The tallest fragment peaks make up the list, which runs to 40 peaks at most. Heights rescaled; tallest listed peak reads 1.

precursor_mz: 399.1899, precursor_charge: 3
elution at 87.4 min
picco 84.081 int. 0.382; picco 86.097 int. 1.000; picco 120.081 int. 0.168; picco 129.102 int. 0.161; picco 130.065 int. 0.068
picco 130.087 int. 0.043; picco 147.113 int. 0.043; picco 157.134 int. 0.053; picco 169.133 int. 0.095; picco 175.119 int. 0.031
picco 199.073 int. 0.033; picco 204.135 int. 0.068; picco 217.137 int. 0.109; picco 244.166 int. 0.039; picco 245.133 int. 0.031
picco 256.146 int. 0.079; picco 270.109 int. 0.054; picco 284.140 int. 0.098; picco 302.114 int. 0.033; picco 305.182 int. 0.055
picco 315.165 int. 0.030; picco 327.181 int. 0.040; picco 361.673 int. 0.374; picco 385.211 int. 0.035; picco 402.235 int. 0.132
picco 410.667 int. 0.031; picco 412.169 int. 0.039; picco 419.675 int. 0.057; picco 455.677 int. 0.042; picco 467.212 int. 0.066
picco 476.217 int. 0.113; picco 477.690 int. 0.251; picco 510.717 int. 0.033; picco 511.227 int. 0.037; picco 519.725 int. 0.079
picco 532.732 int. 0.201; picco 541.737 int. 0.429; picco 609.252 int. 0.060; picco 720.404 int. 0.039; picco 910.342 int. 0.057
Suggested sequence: IMLPWDPTGK plus a calcium ion in place of two protons (+37.947 Da), site not determined
Confidence: 90%
Protein match: Small ribosomal subunit protein uS3 (RPS3, P23396)
Residues: 188-197
Organism: Homo sapiens
Matched peaks:
picco 84.081 int. 0.382 imm K-NH3; picco 86.097 int. 1.000 imm L/I; picco 120.081 int. 0.168 unknown; picco 129.102 int. 0.161 y1-H2O; picco 130.065 int. 0.068 unknown
picco 130.087 int. 0.043 y1-NH3; picco 147.113 int. 0.043 y1; picco 157.134 int. 0.053 unknown; picco 169.133 int. 0.095 unknown; picco 175.119 int. 0.031 unknown
picco 199.073 int. 0.033 unknown; picco 204.135 int. 0.068 y2; picco 217.137 int. 0.109 a2; picco 244.166 int. 0.039 unknown; picco 245.133 int. 0.031 b2
picco 256.146 int. 0.079 int. PW-CO; picco 270.109 int. 0.054 unknown; picco 284.140 int. 0.098 int. PW; picco 302.114 int. 0.033 unknown; picco 305.182 int. 0.055 y3
picco 315.165 int. 0.030 unknown; picco 327.181 int. 0.040 unknown; picco 361.673 int. 0.374 unknown; picco 385.211 int. 0.035 y4-NH3; picco 402.235 int. 0.132 y4
picco 410.667 int. 0.031 y7-H2O^2; picco 412.169 int. 0.039 unknown; picco 419.675 int. 0.057 y7^2; picco 455.677 int. 0.042 unknown; picco 467.212 int. 0.066 y8-H2O^2
picco 476.217 int. 0.113 y8^2; picco 477.690 int. 0.251 unknown; picco 510.717 int. 0.033 unknown; picco 511.227 int. 0.037 unknown; picco 519.725 int. 0.079 unknown
picco 532.732 int. 0.201 y9-H2O^2; picco 541.737 int. 0.429 y9^2; picco 609.252 int. 0.060 unknown; picco 720.404 int. 0.039 unknown; picco 910.342 int. 0.057 unknown

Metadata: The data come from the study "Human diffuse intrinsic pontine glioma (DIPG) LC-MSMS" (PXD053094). The biological material was derived from Homo sapiens. Sample conditions: material: anti-Flag immunoprecipitate from whole-cell lysate; extract: Flag affinity pull-down, SDS-PAGE gel bands. Proteolytic enzyme: trypsin. The mass spectrometer used was Q Exactive HF, with HCD as the fragmentation method.